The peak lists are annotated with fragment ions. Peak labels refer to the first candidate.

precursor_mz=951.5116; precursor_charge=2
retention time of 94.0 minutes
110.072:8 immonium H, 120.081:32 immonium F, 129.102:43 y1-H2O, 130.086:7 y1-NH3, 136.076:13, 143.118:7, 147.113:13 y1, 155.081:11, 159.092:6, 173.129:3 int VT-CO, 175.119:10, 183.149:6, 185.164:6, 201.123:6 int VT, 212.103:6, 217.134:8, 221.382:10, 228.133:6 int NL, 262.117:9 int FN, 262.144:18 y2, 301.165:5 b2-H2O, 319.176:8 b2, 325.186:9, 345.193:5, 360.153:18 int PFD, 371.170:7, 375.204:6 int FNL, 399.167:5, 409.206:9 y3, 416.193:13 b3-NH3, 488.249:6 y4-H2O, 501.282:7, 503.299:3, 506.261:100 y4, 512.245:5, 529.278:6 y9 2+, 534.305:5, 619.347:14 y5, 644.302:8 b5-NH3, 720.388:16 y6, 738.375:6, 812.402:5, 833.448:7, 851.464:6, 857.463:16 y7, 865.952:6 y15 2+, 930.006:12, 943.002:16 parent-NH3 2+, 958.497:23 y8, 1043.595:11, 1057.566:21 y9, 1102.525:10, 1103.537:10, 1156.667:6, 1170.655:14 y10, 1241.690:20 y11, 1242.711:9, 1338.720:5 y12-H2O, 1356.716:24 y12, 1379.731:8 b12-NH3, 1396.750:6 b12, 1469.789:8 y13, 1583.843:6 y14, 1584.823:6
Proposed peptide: (+43.01)-KFNLDALVTHTLPFDK, 99%
Modifications: carbamylation on the N-terminus | Theoretical neutral mass: 1901.0047 Da | Matched intensity: 71% | Bond coverage: 15 of 15 | Protein: All-trans-retinol dehydrogenase [NAD(+)] ADH4 (ADH4, P08319) | Residues whose order the peaks leave open: none

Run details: Species sampled: Homo sapiens. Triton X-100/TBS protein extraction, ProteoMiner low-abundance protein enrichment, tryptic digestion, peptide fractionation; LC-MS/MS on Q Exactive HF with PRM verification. Sample conditions: material: liver tissue; method: LC-MS/MS, Q Exactive HF. Enzyme: trypsin. Peptides were fragmented with HCD.